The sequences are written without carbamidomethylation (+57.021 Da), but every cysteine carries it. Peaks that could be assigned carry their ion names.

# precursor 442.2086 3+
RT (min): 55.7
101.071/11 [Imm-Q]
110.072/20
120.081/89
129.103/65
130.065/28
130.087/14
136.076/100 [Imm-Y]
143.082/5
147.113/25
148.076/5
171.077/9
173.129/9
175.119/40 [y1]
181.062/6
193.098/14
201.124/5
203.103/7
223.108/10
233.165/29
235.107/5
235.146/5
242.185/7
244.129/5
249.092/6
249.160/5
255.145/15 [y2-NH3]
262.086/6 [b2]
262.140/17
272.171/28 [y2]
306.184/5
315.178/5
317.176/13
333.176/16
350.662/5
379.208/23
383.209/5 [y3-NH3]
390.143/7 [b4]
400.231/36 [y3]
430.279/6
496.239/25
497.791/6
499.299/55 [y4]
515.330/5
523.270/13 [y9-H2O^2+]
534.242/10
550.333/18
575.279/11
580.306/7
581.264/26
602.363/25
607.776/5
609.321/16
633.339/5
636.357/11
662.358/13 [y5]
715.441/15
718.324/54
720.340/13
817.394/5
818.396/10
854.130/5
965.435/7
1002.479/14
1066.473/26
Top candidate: NM[Oxidation]GAWSYVQPR, firm
PTMs: oxidation on M2
Share of listed intensity explained: 30%
Bond coverage: 7 of 10
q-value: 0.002
Measured neutral mass: 1323.604 Da
Probably mixed in: LFTM[Oxidation]VHSDFGR/3 at m/z 442.55, with y3 379.208, y5 581.264, y6 718.324, y7 817.394

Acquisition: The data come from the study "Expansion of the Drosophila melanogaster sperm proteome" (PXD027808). The sample was sourced from Drosophila melanogaster. Conditions of this sample: strain: w1118; material: sperm from seminal vesicles; time: 7 days old; medium: cornmeal medium. Digestion of the proteins employed trypsin. The measurements were made on Q Exactive.